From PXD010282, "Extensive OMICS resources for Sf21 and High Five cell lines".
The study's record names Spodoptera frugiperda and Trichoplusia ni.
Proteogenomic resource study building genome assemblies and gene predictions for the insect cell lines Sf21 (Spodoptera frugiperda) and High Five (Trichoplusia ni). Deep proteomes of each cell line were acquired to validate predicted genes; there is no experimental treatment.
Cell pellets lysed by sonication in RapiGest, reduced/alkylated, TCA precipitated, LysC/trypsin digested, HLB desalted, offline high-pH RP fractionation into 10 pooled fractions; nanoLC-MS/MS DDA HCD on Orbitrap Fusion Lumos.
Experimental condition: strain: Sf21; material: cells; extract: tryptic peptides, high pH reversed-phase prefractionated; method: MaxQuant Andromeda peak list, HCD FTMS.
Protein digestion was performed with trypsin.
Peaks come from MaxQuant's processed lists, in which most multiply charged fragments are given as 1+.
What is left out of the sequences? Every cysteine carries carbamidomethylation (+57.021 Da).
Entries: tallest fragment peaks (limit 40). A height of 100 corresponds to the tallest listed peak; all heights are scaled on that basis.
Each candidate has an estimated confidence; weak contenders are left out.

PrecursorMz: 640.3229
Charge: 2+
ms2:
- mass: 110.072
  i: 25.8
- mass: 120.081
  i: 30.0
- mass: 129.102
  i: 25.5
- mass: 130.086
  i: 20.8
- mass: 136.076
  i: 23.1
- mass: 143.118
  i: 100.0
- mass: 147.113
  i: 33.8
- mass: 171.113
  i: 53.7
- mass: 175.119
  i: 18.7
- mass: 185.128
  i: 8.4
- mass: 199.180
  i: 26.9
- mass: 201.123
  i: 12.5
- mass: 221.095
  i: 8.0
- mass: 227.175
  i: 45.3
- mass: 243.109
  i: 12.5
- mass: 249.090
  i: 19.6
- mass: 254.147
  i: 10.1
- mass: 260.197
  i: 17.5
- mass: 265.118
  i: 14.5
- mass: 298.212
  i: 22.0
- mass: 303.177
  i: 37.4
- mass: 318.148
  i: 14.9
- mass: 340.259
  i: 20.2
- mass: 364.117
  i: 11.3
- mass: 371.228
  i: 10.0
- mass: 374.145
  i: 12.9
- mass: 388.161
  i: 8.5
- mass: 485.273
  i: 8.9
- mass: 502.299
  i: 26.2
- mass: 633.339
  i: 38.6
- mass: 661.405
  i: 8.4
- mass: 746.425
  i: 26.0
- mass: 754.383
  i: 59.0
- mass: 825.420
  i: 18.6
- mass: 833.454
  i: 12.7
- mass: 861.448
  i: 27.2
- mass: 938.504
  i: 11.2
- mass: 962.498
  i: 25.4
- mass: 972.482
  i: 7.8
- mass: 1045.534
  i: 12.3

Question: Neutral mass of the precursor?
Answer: First m/z − 1.00728, then × 2: 1278.631 Da.

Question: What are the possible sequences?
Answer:
1. GIM[+15.9949]TDIMNQLK (confidence 99%)

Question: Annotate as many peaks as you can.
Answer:
147.11 → y1
260.20 → y2
502.30 → y4
633.34 → y5
746.43 → y6
861.45 → y7
962.50 → y8
171.11 → b2
318.15 → b3
129.10 → y1-H2O
130.09 → y1-NH3
371.23 → y3-NH3
485.27 → y4-NH3
1045.53 → y9-CH4SO
254.15 → b3-CH4SO
143.12 → a2
221.10 → int(M[+15.9949]T-CO)
243.11 → int(NQ)
249.09 → int(M[+15.9949]T)
364.12 → int(M[+15.9949]TD)

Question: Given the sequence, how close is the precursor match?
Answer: Calculation gives m/z 640.3229, hence an error of 0.0 ppm.